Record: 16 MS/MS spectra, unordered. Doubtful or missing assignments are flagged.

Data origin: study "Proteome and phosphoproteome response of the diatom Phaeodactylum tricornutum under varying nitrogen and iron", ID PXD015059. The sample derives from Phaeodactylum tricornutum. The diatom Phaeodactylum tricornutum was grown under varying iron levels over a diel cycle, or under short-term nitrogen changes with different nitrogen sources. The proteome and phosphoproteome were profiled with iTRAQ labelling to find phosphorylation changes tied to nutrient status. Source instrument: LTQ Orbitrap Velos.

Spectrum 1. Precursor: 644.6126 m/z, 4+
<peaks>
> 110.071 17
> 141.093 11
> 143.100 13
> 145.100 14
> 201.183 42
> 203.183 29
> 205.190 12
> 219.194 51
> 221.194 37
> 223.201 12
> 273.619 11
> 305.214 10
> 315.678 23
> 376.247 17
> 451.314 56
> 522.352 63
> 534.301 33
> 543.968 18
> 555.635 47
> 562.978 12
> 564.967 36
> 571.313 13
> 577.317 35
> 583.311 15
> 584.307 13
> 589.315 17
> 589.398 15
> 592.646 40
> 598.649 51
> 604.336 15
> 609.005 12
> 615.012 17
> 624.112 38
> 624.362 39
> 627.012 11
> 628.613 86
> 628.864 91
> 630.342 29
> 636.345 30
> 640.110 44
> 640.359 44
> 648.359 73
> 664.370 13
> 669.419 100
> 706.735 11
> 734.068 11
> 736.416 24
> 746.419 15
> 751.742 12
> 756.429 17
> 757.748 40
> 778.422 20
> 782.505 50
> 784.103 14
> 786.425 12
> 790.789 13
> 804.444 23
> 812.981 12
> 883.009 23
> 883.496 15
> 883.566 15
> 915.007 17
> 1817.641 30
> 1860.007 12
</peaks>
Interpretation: (itraq8)-AGTNVGM(ox)GK(itraq8)DHTLFAK(itraq8)
Reliability: confident, 99%
Close rivals: n/a
Elemental formula: C92[13C]21H187N30[15N]3O32S
Fragment matches: {"imm H": 110.071, "whole tag": 305.214, "b1": 376.247, "y1": 451.314, "y2": 522.352, "b11+++": 564.967, "b12+++": 598.649, "parent-CH4SO++++": 628.613, "parent-CH4SO++++ iso1": 628.864, "b4-H2O": 630.342, "b13+++": 636.345, "parent-H2O++++": 640.110, "parent-NH3++++": 640.359, "b4": 648.359, "y3": 669.419, "y15+++": 734.068, "b10++": 778.422, "y4": 782.505, "b6": 804.444, "y9++": 812.981, "y11-CH4SO++": 883.009, "y11-CH4SO++ iso1": 883.496, "y11++": 915.007}

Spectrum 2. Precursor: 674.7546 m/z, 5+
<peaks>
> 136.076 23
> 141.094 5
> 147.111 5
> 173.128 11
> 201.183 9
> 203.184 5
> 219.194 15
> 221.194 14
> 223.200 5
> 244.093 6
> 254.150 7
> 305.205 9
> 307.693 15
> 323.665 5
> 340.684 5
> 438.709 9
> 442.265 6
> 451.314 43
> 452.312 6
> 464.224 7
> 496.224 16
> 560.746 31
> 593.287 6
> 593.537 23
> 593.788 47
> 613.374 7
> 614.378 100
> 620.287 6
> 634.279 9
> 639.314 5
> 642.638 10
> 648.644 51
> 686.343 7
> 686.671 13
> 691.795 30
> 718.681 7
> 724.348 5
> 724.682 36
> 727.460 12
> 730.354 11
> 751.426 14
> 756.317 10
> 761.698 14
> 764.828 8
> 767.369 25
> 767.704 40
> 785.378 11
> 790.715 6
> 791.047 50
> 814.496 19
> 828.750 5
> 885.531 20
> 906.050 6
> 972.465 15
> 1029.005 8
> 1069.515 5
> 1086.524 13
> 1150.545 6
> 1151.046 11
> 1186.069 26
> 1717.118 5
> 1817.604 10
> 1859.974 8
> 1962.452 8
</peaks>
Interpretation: (itraq8)-HGM(ox)TEDEFDEK(itraq8)LDQAIASIYK(itraq8) isolated at M+1
Reliability: confident, 99%
Close rivals: n/a
Elemental formula: C127[13C]21H234N35[15N]3O48S
Fragment matches: {"imm Y": 136.076, "int. DQ": 244.093, "y2++": 307.693, "b3++": 323.665, "b5++": 438.709, "b1": 442.265, "y1": 451.314, "y1 iso1": 452.312, "b6++": 496.224, "b7++": 560.746, "y2": 614.378, "b8++": 634.279, "b11+++": 648.644, "b12+++": 686.343, "b12+++ iso1": 686.671, "b9++": 691.795, "b13+++": 724.682, "y3": 727.460, "b10++": 756.317, "b14+++": 767.369, "b14+++ iso1": 767.704, "b15+++": 791.047, "y4": 814.496, "b16+++": 828.750, "y5": 885.531, "b11++": 972.465, "b12++": 1029.005, "b13++": 1086.524, "b14++": 1150.545, "b14++ iso1": 1151.046, "b15++": 1186.069}

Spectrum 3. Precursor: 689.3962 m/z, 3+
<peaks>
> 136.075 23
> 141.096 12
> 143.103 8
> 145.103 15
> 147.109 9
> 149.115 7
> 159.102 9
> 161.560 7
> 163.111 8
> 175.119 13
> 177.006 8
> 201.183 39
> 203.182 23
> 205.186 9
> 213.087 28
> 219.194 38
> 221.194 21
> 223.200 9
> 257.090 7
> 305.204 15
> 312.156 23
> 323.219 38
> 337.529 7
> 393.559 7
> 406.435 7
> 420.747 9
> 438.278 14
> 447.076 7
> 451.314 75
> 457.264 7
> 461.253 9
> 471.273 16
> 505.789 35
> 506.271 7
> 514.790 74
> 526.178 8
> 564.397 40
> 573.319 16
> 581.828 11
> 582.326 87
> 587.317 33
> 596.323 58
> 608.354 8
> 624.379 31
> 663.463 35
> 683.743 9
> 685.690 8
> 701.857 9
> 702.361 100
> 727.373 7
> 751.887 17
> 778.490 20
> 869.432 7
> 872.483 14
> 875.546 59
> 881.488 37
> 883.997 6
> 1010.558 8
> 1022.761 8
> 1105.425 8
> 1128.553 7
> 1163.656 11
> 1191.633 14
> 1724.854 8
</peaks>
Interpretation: no peptide assigned

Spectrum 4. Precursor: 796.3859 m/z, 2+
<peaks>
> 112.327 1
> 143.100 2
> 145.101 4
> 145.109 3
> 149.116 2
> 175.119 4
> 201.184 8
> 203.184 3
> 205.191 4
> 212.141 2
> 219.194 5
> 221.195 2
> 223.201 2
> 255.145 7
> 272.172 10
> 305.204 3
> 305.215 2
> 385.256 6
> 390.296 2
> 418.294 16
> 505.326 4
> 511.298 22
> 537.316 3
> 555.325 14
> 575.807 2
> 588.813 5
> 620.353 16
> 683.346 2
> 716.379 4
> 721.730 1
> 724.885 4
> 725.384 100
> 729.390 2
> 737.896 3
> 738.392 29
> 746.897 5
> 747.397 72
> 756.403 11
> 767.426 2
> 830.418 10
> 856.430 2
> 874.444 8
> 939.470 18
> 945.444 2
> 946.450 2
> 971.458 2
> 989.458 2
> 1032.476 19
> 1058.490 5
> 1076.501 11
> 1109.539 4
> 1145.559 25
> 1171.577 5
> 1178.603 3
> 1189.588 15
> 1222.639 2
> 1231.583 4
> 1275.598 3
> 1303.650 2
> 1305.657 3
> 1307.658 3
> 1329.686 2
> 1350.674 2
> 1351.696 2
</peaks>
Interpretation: (itraq8)-LSDFGDTS(ph)LPR
Reliability: likely, 80%
Close rivals: (itraq8)-LSDFGDT(ph)SLPR, unlikely, 20%
Fragment matches for the first candidate: {"y1": 175.119, "y2-NH3": 255.145, "y2": 272.172, "whole tag": 305.215, "y3": 385.256, "a1": 390.296, "b1": 418.294, "b2": 505.326, "y5-H3PO4": 555.325, "b3": 620.353, "parent-H3PO4++": 747.397, "b4": 767.426, "y8-H3PO4": 874.444, "b6": 939.470, "y9-H3PO4": 989.458, "y10-H3PO4": 1076.501, "b8-H3PO4": 1109.539, "b9-H3PO4": 1222.639}

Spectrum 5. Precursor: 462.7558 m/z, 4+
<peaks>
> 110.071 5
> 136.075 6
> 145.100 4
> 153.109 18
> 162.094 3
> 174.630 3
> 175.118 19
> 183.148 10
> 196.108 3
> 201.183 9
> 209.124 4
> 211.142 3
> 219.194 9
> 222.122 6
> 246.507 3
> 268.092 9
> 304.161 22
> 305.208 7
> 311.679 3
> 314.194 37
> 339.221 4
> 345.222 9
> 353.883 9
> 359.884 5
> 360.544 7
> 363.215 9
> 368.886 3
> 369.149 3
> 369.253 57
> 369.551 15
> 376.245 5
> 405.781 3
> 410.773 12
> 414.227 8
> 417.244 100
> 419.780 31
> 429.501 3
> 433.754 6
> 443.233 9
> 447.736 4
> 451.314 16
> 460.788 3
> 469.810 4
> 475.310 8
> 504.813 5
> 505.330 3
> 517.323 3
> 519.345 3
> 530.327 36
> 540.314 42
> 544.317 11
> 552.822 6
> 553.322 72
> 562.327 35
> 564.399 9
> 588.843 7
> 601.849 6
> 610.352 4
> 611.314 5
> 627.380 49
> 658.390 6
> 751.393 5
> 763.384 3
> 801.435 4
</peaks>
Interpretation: (itraq8)-K(itraq8)TTS(ph)DPLIER
Reliability: possible, 50%
Close rivals: (itraq8)-K(itraq8)TT(ph)SDPLIER, unlikely, 35%; (itraq8)-K(itraq8)T(ph)TSDPLIER, unlikely, 15%
Fragment matches for the first candidate: {"y1": 175.118, "int. PL-CO": 183.148, "y3++": 209.124, "int. PL": 211.142, "y2": 304.161, "whole tag": 305.208, "y5++": 314.194, "b2-H2O++": 410.773, "y3": 417.244, "b2++": 419.780, "b4-H3PO4++": 504.813, "y4": 530.327, "b5-H3PO4++": 562.327, "y5-NH3": 610.352, "b5++": 611.314, "y5": 627.380}

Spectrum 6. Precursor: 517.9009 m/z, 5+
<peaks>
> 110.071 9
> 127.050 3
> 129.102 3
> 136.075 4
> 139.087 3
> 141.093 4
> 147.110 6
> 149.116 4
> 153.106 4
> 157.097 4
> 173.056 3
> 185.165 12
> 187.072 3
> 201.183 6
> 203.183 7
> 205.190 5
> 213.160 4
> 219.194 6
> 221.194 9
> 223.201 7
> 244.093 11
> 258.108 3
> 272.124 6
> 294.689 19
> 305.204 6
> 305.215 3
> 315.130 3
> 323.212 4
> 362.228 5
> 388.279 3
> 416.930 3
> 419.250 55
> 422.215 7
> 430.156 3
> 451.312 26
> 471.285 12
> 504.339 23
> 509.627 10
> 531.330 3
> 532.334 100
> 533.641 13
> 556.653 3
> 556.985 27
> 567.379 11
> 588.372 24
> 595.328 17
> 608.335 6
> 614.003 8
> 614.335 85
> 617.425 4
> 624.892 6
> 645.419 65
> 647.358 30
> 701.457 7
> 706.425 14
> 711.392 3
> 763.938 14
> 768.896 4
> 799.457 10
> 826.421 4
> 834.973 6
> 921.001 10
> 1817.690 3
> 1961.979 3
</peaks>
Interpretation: (itraq8)-GGILVGDAADYDK(itraq8)LHK(itraq8) isolated at M+1
Reliability: confident, 99%
Close rivals: n/a
Elemental formula: C95[13C]21H190N29[15N]3O33
Fragment matches: {"imm H": 110.071, "int. VG-CO": 129.102, "imm Y": 136.075, "int. VG": 157.097, "int. GD": 173.056, "int. LV-CO": 185.165, "int. DA": 187.072, "int. LV": 213.160, "int. GDA": 244.093, "int. DAA": 258.108, "int. VGD": 272.124, "y2++": 294.689, "whole tag": 305.215, "int. GDAA": 315.130, "b1": 362.228, "y5+++": 416.930, "b2": 419.250, "y1": 451.312, "y6+++": 471.285, "a3": 504.339, "y7+++": 509.627, "b3": 532.334, "y9+++": 556.985, "y4++": 567.379, "y2": 588.372, "y10+++": 595.328, "y11+++": 614.335, "a4": 617.425, "y5++": 624.892, "b4": 645.419, "y12+++": 647.358, "y3": 701.457, "y6++": 706.425, "int. YDK(itraq8)": 711.392, "y7++": 763.938, "y8++": 799.457, "int. DYDK(itraq8)": 826.421, "y9++": 834.973, "y11++": 921.001}

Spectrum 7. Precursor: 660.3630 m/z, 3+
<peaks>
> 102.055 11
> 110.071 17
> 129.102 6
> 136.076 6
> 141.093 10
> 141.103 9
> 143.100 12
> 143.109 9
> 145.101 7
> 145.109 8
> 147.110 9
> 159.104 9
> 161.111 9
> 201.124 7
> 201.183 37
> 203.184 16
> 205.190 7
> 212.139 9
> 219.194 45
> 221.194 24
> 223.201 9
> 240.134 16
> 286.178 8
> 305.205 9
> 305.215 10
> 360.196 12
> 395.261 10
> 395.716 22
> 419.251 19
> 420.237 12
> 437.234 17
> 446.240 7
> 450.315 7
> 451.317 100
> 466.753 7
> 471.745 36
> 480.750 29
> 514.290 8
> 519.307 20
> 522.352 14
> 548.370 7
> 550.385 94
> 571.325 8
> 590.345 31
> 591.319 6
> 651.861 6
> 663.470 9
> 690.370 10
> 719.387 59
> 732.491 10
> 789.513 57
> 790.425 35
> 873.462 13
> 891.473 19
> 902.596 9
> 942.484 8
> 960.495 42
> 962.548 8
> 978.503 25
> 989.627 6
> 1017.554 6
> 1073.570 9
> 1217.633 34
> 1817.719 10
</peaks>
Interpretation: (itraq8)-DVAEATSLGS(ph)IVK(itraq8) isolated at M+1
Reliability: confident, 99%
Close rivals: n/a
Elemental formula: C69[13C]14H145N20[15N]2O30P
Fragment matches: {"imm E": 102.055, "int. SL": 201.124, "whole tag": 305.215, "y5-H3PO4++": 395.261, "b1": 420.237, "y1": 451.317, "b2": 519.307, "y2": 550.385, "b3": 590.345, "y3": 663.470, "b4": 719.387, "y4-H3PO4": 732.491, "y5-H3PO4": 789.513, "b5": 790.425, "b6-H2O": 873.462, "b6": 891.473, "y6-H3PO4": 902.596, "b7-H2O": 960.495, "b7": 978.503, "y7-H3PO4": 989.627, "b8-H2O": 1073.570, "b10-H3PO4": 1217.633}

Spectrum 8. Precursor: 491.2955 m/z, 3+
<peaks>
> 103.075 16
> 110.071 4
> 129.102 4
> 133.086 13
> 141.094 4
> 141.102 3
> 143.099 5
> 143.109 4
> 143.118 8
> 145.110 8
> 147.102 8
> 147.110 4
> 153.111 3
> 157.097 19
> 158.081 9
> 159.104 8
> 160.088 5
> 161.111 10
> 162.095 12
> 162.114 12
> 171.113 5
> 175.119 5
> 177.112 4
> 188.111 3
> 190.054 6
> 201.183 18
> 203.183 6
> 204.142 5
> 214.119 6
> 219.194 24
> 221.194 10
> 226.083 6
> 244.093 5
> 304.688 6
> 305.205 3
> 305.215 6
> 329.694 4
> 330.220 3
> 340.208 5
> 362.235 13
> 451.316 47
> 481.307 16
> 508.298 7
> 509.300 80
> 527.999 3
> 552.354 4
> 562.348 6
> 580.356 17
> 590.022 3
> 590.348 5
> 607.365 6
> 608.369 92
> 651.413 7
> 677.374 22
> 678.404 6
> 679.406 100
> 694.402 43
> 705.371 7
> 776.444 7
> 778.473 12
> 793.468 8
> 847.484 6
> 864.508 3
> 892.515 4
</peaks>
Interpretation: (itraq8)-GFVAVNEK(itraq8)
Reliability: confident, 99%
Close rivals: n/a
Elemental formula: C53[13C]14H110N16[15N]2O18
Fragment matches: {"int. VA-CO": 143.118, "int. VA": 171.113, "int. VN": 214.119, "int. NE-H2O": 226.083, "int. NE": 244.093, "whole tag": 305.215, "b1": 362.235, "y1": 451.316, "a2": 481.307, "b2": 509.300, "y2-H2O": 562.348, "y2": 580.356, "b3": 608.369, "a4": 651.413, "y3-NH3": 677.374, "b4": 679.406, "y3": 694.402, "y4-NH3": 776.444, "b5": 778.473, "y4": 793.468, "y5-NH3": 847.484, "y5": 864.508, "b6": 892.515}

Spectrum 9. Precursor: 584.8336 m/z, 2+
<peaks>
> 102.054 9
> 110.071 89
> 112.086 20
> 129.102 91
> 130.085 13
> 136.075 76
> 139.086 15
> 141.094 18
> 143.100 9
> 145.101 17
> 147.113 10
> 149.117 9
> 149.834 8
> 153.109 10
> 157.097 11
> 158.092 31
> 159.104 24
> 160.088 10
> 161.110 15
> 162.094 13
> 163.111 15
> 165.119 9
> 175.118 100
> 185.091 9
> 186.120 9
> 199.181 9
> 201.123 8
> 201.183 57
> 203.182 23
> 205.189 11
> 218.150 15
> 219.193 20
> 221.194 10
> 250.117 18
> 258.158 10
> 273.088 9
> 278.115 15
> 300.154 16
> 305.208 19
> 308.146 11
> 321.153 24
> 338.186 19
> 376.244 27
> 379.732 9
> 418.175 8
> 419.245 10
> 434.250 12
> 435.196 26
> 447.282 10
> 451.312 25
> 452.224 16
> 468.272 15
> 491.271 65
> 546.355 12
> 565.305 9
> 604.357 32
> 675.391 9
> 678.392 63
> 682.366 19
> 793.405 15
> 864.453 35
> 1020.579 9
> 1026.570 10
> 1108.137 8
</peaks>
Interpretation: (itraq8)-ADLINYR
Reliability: confident, 99%
Close rivals: n/a
Elemental formula: C45[13C]7H85N14[15N]O15
Fragment matches: {"imm R-NH3": 112.086, "imm Y": 136.075, "y1-NH3": 158.092, "y1": 175.118, "whole tag": 305.208, "y2-NH3": 321.153, "y2": 338.186, "b1": 376.244, "y3-NH3": 435.196, "y3": 452.224, "b2": 491.271, "y4": 565.305, "b3": 604.357, "y5": 678.392, "y6": 793.405}

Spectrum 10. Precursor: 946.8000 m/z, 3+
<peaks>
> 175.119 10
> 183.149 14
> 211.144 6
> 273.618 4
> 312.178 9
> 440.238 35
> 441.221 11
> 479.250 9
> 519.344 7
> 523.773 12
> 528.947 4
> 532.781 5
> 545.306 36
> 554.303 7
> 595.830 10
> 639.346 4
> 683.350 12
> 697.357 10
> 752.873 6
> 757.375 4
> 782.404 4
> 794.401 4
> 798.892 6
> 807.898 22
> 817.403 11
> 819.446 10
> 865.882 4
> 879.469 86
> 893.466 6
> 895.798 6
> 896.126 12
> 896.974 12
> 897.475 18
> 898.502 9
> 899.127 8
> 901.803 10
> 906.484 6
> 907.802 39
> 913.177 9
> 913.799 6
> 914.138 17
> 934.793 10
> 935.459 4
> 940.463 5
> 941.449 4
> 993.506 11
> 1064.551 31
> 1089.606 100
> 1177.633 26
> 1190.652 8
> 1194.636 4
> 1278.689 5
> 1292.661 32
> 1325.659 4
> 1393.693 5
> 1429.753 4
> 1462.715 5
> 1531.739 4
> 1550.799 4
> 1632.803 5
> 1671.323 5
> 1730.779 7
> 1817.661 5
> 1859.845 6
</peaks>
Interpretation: no reliable match

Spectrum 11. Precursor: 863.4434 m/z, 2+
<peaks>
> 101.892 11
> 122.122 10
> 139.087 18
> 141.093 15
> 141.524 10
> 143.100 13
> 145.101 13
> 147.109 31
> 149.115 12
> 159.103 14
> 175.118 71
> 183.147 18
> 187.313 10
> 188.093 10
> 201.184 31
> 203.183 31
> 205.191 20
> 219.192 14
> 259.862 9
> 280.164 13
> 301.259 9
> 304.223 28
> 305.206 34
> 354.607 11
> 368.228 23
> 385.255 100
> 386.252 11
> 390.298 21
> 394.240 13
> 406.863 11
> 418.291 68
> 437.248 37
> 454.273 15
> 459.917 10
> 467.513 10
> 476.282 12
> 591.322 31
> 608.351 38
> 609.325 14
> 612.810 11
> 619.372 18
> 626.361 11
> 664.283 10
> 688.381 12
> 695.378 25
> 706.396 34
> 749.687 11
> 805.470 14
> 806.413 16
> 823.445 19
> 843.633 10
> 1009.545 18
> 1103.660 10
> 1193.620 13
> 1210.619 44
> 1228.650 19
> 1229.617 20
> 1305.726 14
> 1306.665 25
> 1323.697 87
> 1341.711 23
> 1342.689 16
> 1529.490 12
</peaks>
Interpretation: (itraq8)-LSNSVQSPGS(ph)PIR
Reliability: possible, 55%
Close rivals: (itraq8)-LSNSVQS(ph)PGSPIR, possible, 40%
Fragment matches for the first candidate: {"y1": 175.118, "whole tag": 305.206, "y3-NH3": 368.228, "y3": 385.255, "y3 iso1": 386.252, "a1": 390.298, "b1": 418.291, "y4-H3PO4": 454.273, "y6-H3PO4": 608.351, "b3": 619.372, "b4-H2O": 688.381, "y7-H3PO4": 695.378, "b4": 706.396, "b5": 805.470, "y8-H3PO4": 823.445, "y10-H3PO4": 1009.545, "y12-H3PO4": 1210.619}

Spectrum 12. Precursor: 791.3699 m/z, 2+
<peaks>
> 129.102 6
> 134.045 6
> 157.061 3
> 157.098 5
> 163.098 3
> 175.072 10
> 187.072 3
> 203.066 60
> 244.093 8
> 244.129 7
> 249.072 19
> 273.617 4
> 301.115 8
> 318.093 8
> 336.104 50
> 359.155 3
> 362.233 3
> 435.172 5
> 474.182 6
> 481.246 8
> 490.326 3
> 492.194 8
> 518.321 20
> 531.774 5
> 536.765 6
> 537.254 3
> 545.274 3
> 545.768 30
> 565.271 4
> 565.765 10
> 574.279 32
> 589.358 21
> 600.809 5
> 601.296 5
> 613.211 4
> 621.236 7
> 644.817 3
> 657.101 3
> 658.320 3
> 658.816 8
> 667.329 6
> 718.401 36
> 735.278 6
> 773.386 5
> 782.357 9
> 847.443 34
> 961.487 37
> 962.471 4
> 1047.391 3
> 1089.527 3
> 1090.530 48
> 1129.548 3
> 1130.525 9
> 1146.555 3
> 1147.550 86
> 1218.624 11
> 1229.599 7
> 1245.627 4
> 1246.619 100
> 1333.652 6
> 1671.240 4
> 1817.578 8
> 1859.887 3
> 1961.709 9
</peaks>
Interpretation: (itraq8)-GGVAEENEGVSDD
Reliability: probable, 90%
Close rivals: n/a
Elemental formula: C56[13C]7H100N17[15N]O29
Fragment matches: {"int. GV-CO": 129.102, "y1": 134.045, "int. GV": 157.098, "int. SD-CO": 175.072, "int. EG": 187.072, "int. SD": 203.066, "int. EN": 244.093, "int. GVS": 244.129, "y2": 249.072, "int. NEG": 301.115, "y3-H2O": 318.093, "y3": 336.104, "int. GVSD": 359.155, "b1": 362.233, "y4": 435.172, "y5-H2O": 474.182, "a3": 490.326, "y5": 492.194, "b3": 518.321, "b4": 589.358, "y6": 621.236, "b5": 718.401, "y7": 735.278, "parent-H2O++": 782.357, "b6": 847.443, "b7": 961.487, "b8": 1090.530, "b9-H2O": 1129.548, "b9-NH3": 1130.525, "b9": 1147.550, "a10": 1218.624, "b10-NH3": 1229.599, "b10": 1246.619, "b11": 1333.652}

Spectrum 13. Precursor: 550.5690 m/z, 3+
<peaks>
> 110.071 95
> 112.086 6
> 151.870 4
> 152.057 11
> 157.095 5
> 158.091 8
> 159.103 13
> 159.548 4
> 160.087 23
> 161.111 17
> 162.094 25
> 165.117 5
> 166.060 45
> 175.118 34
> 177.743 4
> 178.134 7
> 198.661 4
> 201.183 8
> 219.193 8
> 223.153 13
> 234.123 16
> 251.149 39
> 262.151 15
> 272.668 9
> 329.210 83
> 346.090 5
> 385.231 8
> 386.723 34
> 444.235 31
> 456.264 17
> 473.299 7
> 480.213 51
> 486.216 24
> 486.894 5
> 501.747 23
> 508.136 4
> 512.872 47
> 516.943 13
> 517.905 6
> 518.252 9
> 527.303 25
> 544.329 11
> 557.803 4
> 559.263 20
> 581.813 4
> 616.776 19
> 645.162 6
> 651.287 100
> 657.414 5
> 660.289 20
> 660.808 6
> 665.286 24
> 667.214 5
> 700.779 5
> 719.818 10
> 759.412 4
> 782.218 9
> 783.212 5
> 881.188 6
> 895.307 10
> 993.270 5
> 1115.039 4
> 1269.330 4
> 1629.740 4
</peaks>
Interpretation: (itraq8)-T(ph)LRDIT(ph)GS(ph)SR
Reliability: probable, 90%
Close rivals: (itraq8)-T(ph)LRDITGS(ph)S(ph)R, unlikely, 5%
Elemental formula: C51[13C]7H107N19[15N]O29P3
Fragment matches for the first candidate: {"imm R-NH3": 112.086, "y1-NH3": 158.091, "y1": 175.118, "y2": 262.151, "b3-H3PO4++": 329.210, "b4-H3PO4++": 386.723, "b1": 486.216, "parent-H3PO4+++": 517.905, "b3-H3PO4": 657.414, "y7": 895.307}

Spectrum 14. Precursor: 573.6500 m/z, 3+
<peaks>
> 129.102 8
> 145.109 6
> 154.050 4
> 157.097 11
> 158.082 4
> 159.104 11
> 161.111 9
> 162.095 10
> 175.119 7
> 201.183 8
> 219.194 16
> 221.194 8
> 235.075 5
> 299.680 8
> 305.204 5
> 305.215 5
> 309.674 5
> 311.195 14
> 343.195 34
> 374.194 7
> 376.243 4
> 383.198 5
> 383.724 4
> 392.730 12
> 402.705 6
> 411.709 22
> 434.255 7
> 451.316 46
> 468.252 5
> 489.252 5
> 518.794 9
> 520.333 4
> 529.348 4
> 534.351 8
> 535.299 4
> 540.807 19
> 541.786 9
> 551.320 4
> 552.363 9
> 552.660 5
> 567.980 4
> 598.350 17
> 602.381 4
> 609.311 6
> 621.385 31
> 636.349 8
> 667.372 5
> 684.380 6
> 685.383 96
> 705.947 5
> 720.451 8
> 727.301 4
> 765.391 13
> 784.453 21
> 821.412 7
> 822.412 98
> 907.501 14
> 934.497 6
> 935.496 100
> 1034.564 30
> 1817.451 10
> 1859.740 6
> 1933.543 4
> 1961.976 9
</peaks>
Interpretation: (itraq8)-ETTEGLVSM(ox)K(itraq8)
Reliability: confident, 99%
Close rivals: n/a
Elemental formula: C59[13C]14H127N17[15N]2O25S
Fragment matches: {"int. SM(ox)": 235.075, "y2++": 299.680, "whole tag": 305.215, "y3-CH4SO++": 311.195, "y3++": 343.195, "y4-H2O++": 383.724, "y4++": 392.730, "b1": 434.255, "y1": 451.316, "y2-CH4SO": 534.351, "b2": 535.299, "parent-NH3+++": 567.980, "y2": 598.350, "y3-CH4SO": 621.385, "b3": 636.349, "y3-H2O": 667.372, "y3": 685.383, "y4-CH4SO": 720.451, "b4": 765.391, "y4": 784.453, "b5": 822.412, "a6": 907.501, "b6": 935.496, "b7": 1034.564}

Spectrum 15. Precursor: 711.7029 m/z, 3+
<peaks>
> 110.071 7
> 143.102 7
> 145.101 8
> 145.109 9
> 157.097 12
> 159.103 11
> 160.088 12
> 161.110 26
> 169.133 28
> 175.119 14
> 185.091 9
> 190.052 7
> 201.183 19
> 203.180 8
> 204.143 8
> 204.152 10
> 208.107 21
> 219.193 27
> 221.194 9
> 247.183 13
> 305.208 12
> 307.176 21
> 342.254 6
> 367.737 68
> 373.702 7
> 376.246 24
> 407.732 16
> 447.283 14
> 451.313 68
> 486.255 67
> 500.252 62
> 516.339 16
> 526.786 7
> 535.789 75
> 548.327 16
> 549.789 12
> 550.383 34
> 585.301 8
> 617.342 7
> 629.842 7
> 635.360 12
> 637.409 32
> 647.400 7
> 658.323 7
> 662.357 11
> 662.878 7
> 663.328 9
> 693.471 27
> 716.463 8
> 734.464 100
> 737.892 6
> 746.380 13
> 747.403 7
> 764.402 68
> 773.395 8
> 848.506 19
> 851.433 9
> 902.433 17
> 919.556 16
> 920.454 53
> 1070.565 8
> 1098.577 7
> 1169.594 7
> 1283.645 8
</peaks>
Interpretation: (itraq8)-AATSESS(ph)PVANPSVK(itraq8)
Reliability: confident, 98%
Close rivals: n/a
Elemental formula: C74[13C]14H150N23[15N]2O33P
Fragment matches: {"int. PS-CO": 157.097, "int. PS": 185.091, "whole tag": 305.208, "y4++": 367.737, "b1": 376.246, "b2": 447.283, "y1": 451.313, "b3": 548.327, "y2": 550.383, "b4-H2O": 617.342, "b4": 635.360, "y3": 637.409, "y4-H2O": 716.463, "y4": 734.464, "b5": 764.402, "y5": 848.506, "b6": 851.433, "b7-H3PO4": 920.454}

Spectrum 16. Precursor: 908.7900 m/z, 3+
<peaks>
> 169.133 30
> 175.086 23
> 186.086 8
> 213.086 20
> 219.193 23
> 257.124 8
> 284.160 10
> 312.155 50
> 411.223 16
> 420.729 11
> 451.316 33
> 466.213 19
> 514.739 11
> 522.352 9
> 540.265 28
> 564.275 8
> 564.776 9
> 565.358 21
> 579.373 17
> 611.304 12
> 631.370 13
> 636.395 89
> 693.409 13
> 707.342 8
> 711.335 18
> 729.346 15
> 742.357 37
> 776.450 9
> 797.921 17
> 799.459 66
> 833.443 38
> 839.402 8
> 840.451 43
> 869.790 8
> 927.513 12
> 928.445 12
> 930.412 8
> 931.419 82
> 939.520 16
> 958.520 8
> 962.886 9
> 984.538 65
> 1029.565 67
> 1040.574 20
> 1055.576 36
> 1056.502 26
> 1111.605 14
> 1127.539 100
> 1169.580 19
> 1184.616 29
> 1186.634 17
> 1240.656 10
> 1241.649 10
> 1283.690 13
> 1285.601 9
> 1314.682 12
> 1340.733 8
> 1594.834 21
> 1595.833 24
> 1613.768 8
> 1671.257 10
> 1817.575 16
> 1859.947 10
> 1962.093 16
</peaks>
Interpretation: no confident match